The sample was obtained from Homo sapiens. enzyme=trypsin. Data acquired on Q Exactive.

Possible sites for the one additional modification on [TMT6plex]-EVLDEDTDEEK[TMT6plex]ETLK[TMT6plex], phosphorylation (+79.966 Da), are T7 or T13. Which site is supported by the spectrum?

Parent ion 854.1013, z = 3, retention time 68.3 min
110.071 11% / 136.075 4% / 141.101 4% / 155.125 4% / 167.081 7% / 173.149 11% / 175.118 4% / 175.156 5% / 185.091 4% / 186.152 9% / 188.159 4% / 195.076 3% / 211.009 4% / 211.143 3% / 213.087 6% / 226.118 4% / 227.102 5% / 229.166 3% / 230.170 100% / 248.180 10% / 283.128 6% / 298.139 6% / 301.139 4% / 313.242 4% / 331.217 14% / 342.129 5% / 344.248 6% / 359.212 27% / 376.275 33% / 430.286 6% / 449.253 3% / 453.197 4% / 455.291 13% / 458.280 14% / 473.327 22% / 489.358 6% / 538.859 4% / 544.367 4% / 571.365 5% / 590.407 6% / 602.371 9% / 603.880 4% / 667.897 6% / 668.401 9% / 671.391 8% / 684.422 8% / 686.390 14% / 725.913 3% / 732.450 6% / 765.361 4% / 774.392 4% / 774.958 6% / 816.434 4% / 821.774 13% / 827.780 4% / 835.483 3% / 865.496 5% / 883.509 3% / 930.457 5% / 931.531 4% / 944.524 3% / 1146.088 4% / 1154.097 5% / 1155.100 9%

So it is T7: [TMT6plex]-EVLDEDT[Phospho]DEEK[TMT6plex]ETLK[TMT6plex]. Supporting ion data: y5^2 at 538.859, y3 at 590.407 and y7^2 at 667.897. Fit: T7, not T13.

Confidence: almost certain, 99%
Assignments: 230.170 cleaved tag, 331.217 a1, 359.212 b1, 376.275 y1, 430.286 a2, 458.280 b2, 489.358 y2, 538.859 y5^2, 571.365 b3, 590.407 y3, 667.897 y7^2, 668.401 y7^2 13C, 686.390 b4, 930.457 b6